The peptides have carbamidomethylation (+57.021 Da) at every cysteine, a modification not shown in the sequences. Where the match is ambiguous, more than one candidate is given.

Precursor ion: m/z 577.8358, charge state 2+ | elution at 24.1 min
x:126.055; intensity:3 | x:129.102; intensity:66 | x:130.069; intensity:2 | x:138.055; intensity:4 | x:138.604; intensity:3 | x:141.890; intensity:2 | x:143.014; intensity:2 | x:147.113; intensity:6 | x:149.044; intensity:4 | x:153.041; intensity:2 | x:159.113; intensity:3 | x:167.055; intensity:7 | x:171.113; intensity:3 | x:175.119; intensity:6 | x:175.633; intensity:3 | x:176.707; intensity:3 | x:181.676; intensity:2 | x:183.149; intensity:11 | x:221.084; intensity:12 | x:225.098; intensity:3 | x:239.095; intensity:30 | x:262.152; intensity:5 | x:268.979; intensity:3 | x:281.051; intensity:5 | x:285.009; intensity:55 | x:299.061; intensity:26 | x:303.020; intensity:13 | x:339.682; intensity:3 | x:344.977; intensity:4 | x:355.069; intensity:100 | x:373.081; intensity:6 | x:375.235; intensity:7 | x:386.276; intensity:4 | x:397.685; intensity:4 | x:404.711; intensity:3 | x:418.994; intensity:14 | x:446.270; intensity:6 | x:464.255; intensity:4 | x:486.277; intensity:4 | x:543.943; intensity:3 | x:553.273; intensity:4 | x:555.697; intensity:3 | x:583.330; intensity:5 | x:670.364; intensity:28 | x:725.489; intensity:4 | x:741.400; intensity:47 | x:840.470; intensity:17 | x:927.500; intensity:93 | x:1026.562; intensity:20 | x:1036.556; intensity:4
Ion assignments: y1 (175.119); y2 (262.152); y3 (375.235); y4 (446.270); y5 (583.330); y6 (670.364); y7 (741.400); y8 (840.470); y9 (927.500); y9(2+) (464.255); y10 (1026.562)
Peptide: KVSVASHAISR
Est. probability: 99%
Mods: none; Monoisotopic mass: 1153.6568 Da; Mass error: +0.3 ppm; Intensity explained: 36%; Bonds covered: 10 of 10; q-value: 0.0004; Precursor neutral mass: 1153.657 Da

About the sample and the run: The peptides come from proteins digested with trypsin. Analysis was carried out on Orbitrap Fusion.